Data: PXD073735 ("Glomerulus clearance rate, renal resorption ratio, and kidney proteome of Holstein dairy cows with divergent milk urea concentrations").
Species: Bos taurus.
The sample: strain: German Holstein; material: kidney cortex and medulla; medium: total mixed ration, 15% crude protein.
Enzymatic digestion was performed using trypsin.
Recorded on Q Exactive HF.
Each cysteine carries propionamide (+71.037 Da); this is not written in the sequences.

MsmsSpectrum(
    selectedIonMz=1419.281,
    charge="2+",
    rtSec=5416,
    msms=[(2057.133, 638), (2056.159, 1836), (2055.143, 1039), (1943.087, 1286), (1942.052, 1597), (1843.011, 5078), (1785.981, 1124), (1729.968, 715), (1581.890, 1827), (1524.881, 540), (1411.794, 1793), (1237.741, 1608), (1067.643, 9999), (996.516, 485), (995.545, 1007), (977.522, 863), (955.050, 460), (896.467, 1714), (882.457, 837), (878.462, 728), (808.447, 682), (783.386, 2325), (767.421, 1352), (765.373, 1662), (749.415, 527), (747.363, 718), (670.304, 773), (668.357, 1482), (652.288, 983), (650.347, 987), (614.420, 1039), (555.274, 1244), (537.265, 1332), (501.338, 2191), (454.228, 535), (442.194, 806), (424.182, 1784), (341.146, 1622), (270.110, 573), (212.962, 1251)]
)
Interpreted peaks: 501.338: y(5), 614.420: y(6) +I, 1067.643: y(10), 1237.741: y(12) +GI, 1411.794: y(13) +C, 1524.881: y(14) +L, 1581.890: y(15) +G, 1785.981: y(17) +GF, 1843.011: y(18) +G, 1942.052: y(19) +V, 2055.143: y(20) +L, 670.304: b(7), 783.386: b(8) +I, 896.467: b(9) +L, 995.545: b(10) +V, 652.288: b(7)-H2O, 765.373: b(8)-H2O, 878.462: b(9)-H2O, 977.522: b(10)-H2O, 270.110: internal PDG, 341.146: internal PEN, 442.194: internal PDGAT, 454.228: internal IPEN, 555.274: internal PDGATI, 2056.159: y(20) 13C
Interpretation: DIPDGATILVGGFGLCGIPENLIGALLK [strong, 90%]
PTMs: only the fixed ones
Theoretical neutral mass: 2836.5409 Da
Share of listed intensity explained: 75%
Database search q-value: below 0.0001
Source protein: Succinyl-CoA:3-ketoacid-coenzyme A transferase (OXCT1, A0A3Q1LIX4)
Protein's organism: Bos taurus
Order not fixed by the main ion series: D1-T7, G12-F13, G17-I18, P19-L22, G24-K28